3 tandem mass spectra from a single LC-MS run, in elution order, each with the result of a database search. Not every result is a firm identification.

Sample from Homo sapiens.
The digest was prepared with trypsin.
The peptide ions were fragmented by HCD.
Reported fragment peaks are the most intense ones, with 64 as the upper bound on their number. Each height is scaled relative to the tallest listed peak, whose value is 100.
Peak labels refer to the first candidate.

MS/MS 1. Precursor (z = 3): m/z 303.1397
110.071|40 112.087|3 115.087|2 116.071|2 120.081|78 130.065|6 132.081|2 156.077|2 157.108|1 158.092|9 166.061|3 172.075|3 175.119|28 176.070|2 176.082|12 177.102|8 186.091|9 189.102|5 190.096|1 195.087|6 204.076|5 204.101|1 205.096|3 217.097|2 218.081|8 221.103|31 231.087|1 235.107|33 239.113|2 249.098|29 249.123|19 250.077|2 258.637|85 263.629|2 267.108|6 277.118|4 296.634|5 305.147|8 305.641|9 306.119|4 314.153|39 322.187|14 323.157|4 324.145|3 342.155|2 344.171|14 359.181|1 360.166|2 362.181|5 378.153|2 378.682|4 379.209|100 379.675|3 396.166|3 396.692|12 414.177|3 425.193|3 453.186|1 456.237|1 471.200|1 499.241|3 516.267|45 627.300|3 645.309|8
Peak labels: 175.119 (y1); 322.187 (y2); 379.209 (y3); 516.267 (y4); 258.637 (y4 2+); 645.309 (y5); 323.157 (y5 2+); 396.692 (y6 2+); 157.108 (y1-H2O); 158.092 (y1-NH3); 362.181 (y3-NH3); 499.241 (y4-NH3); 627.300 (y5-H2O); 314.153 (y5-H2O 2+); 235.107 (a2); 177.102 (internal GF-CO); 195.087 (internal HG); 205.096 (internal GF); 239.113 (internal EH-CO); 249.098 (internal EH-H2O); 249.123 (internal FE-CO); 267.108 (internal EH); 277.118 (internal FE); 342.155 (internal HGF); 396.166 (internal FEH-H2O); 414.177 (internal FEH); 471.200 (internal FEHG); 110.071 (imm. H); 112.087 (imm. R-NH3); 120.081 (imm. F)
Interpretation: N(deam)FEHGFR
P(correct): 0.99
Next best: -

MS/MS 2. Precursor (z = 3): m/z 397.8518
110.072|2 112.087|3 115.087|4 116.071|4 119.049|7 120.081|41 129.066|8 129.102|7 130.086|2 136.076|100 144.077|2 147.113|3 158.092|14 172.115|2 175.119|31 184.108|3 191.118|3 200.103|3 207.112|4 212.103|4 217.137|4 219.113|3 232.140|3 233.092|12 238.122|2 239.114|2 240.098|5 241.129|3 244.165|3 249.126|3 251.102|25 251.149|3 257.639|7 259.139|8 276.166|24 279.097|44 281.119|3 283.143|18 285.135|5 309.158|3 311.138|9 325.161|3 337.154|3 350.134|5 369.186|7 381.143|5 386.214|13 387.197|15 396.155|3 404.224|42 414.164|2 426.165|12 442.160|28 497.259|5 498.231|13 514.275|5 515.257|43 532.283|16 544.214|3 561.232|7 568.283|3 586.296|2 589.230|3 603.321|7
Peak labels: 175.119 (y1); 276.166 (y2); 404.224 (y3); 532.283 (y4); 603.321 (y5); 279.097 (b2); 442.160 (b3); 589.230 (b4); 158.092 (y1-NH3); 259.139 (y2-NH3); 386.214 (y3-H2O); 387.197 (y3-NH3); 514.275 (y4-H2O); 515.257 (y4-NH3); 257.639 (y4-H2O 2+); 586.296 (y5-NH3); 251.102 (a2); 414.164 (a3); 561.232 (a4); 191.118 (internal FA-CO); 200.103 (internal AQ); 219.113 (internal FA); 283.143 (internal YF-CO); 311.138 (internal YF); 426.165 (internal DYF); 112.087 (imm. R-NH3); 120.081 (imm. F); 136.076 (imm. Y)
Interpretation: YDYFAQQTR
P(correct): 0.99
Next best: -

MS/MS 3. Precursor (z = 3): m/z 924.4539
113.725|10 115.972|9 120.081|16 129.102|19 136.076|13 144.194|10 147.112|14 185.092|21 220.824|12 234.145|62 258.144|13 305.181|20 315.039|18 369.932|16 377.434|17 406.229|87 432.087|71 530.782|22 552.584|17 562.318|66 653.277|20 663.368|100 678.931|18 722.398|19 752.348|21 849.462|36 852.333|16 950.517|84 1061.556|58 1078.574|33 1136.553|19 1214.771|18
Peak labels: 147.112 (y1); 234.145 (y2); 305.181 (y3); 406.229 (y4); 562.318 (y6); 663.368 (y7); 849.462 (y9); 950.517 (y10); 1078.574 (y11); 129.102 (y1-H2O); 1061.556 (y11-NH3); 530.782 (y11-H2O 2+); 185.092 (internal SP); 258.144 (internal VTG); 120.081 (imm. F)
Interpretation: GTSPFMDALTAN(deam)GTTNIQTSVTGVTASK
P(correct): 0.65
Next best: GTSPFMDALTANGTTN(deam)IQTSVTGVTASK 0.10; GTSPFMDALTANGTTNIQTSVTGVTASK picked at isotope +1 0.10